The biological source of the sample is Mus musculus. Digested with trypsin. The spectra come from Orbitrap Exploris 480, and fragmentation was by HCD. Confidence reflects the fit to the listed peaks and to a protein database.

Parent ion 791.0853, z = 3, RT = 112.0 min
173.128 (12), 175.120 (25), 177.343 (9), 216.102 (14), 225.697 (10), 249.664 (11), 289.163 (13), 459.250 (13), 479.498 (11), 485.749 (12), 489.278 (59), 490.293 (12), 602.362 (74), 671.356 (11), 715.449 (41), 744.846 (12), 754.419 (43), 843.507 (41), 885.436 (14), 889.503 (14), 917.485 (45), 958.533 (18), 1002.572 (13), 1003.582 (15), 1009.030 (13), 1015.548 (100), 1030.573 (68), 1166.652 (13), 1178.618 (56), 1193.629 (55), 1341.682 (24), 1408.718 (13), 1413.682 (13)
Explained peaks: 175.120 is y1, 289.163 is y2, 489.278 is y4, 602.362 is y5, 715.449 is y6, 843.507 is y7, 958.533 is y8, 1015.548 is y9, 1178.618 is y10, 1341.682 is y11, 671.356 is y11 2+, 754.419 is b6, 917.485 is b7, 459.250 is b7 2+, 1030.573 is b8, 1193.629 is b9, 885.436 is b14 2+, 1002.572 is a8, 1003.582 is a8 M+1
Match: VQLREQYLYYGDQLLSLNR (prob. 0.99)
PTMs: none; Chemical formula: C107H167N29O32; Monoisotopic mass: 2370.2332 Da; Precursor mass error: +0.4 ppm; Species: Mus musculus; Measured neutral mass: 2370.234 Da; Order taken from the database: V1-Q6, S16-L17